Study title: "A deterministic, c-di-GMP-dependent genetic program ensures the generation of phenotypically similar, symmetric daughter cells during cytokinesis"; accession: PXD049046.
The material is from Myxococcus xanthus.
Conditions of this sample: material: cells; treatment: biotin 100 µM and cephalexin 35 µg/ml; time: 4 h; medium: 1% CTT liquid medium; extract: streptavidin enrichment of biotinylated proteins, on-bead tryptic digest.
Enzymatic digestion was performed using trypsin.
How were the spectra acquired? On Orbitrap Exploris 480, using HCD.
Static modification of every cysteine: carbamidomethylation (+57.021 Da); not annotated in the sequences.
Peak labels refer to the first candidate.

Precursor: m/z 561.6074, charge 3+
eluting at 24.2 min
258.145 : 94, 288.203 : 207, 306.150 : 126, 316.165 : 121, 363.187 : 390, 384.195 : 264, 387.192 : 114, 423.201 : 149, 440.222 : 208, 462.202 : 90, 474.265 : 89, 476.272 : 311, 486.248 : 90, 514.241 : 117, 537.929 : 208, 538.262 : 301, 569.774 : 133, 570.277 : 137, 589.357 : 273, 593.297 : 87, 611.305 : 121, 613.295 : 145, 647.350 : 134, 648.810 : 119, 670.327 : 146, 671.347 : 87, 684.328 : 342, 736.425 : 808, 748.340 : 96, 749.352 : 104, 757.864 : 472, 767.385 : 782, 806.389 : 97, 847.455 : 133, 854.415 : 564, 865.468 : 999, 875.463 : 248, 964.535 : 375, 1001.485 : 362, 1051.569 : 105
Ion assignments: 670.327 (y5), 767.385 (y6), 384.195 (y6++), 854.415 (y7), 1001.485 (y8), 569.774 (y9++), 613.295 (y10++), 648.810 (y11++), 684.328 (y12++), 757.864 (y13++), 806.389 (y14++), 537.929 (y14+++), 316.165 (b3), 749.352 (y13-NH3++), 538.262 (y14+++ isotope), 570.277 (y9++ isotope)
Proposed sequence: APFAASHFSPGQFYR (99%)
Modified residues: none; Formula: C80H107N21O20; Mass error: +0.1 ppm; Intensity explained: 44%; Backbone bonds with an ion: 10 of 14; Residues whose order the peaks leave open: G11-R15
Probably co-isolated: ASVEFILSEK/2 at m/z 561.81, with 258.145 (b3), 363.187 (y3), 476.272 (y4), 589.357 (y5), 736.425 (y6), 847.455 (b8), 865.468 (y7), 964.535 (y8), 1051.569 (y9)